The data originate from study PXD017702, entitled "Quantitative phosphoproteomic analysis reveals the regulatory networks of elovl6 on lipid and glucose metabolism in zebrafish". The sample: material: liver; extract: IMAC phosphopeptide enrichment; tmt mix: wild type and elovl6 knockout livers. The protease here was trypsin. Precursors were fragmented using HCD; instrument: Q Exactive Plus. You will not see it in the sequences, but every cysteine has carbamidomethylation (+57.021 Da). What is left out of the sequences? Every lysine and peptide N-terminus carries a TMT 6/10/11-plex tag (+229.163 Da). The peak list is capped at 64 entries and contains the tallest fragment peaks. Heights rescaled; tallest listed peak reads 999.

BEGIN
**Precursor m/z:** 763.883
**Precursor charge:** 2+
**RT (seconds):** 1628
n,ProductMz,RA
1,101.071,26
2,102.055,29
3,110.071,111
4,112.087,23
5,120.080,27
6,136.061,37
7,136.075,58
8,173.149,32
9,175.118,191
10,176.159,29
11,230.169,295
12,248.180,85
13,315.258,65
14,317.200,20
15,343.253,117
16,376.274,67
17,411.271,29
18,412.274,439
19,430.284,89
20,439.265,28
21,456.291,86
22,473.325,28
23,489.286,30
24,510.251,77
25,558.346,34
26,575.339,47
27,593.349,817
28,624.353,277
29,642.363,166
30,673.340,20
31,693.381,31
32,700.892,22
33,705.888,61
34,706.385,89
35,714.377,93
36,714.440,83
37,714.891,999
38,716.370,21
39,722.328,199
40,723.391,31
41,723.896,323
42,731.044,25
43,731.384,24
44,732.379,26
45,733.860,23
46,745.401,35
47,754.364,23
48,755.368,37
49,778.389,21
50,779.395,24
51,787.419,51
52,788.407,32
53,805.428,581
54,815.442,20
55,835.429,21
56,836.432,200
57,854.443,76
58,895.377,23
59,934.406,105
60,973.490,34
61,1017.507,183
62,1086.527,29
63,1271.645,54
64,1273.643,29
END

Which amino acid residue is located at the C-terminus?
The residue is arginine (R).

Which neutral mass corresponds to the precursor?
Result 1525.751 Da; calc: (m/z − 1.00728) × 2.

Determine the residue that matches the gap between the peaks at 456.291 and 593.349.
The residue mass of histidine (H) is 137.059, which matches the gap of 137.058.

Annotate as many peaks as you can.
y1 175.12, y4 456.29, y5 593.35, y7 805.43, y9 1017.51, b1 343.25, b2 510.25, b4 722.33, b6 934.41, y4-NH3 439.27, y7-H2O 787.42, y7-NH3 788.41, y10-H3PO4 1086.53, b2-H3PO4 412.27, b4-H3PO4 624.35, b6-H3PO4 836.43, b7-H3PO4 973.49, a1 315.26, precursor-H3PO4^2+ 714.89, precursor-NH3^2+ 755.37, immonium H 110.07, immonium R-NH3 112.09, intact tag 230.17

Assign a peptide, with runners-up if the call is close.
#1 LS[Phospho]PDPDHPLAR	99%